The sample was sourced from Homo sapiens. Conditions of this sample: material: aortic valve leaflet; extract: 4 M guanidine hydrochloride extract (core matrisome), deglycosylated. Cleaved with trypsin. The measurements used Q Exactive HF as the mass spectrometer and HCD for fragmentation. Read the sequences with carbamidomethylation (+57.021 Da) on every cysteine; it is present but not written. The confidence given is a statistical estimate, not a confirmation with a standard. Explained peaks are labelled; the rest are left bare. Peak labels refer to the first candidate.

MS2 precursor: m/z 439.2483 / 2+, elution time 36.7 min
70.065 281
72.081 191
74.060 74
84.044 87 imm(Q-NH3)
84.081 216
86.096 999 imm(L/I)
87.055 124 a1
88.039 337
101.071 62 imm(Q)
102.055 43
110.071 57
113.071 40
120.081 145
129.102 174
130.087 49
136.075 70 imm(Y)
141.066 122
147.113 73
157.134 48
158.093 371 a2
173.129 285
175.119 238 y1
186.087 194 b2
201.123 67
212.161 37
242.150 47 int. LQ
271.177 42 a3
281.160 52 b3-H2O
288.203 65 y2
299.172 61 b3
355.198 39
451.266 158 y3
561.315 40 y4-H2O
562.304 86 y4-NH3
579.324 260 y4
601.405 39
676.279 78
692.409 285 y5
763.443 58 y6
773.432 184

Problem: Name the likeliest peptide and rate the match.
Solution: NALQYLR
Confidence in the match: secure

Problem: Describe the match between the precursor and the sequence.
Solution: Calc. m/z 439.2482, error +0.3 ppm.

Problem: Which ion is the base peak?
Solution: m/z 86.096 represents imm(L/I), namely the immonium ion of leucine or isoleucine.